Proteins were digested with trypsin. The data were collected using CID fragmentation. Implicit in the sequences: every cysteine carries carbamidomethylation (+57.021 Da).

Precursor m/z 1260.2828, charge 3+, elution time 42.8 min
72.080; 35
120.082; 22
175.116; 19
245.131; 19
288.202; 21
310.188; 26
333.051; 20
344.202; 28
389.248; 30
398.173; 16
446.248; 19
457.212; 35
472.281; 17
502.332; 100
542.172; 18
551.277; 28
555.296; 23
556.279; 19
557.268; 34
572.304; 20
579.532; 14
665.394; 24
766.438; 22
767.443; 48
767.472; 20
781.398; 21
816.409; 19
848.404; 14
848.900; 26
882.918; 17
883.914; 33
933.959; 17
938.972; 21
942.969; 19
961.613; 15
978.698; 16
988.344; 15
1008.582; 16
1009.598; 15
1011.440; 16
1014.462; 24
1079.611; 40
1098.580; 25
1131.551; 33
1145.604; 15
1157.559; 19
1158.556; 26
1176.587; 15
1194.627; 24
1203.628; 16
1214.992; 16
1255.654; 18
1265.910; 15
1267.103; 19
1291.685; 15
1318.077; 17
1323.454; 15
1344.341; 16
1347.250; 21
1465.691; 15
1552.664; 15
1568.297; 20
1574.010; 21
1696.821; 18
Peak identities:
ion	m/z
y(4)	502.33
y(9)	1079.61
V immonium	72.08
b(10)	1131.55
y(3)	389.25
b(3)	344.20
y(15)-H2O++	848.90
y(5)	665.39
b(9)-H2O	1014.46
y(10)	1194.63
y(6)	766.44
F immonium	120.08
y(2)	288.20
b(2)	245.13
y(17)++	942.97
b(7)	816.41
y(1)	175.12
b(5)-H2O	556.28
y(17)-H2O++	933.96
y(8)	1008.58
Call: MIVTEEITDVADFMVSLLGTDCSGDAELTYLTLR
Assignment confidence: 90%
Formula: C163H264N38O58S3
Precursor error: +6.0 ppm
Cleavages seen: 14 of 33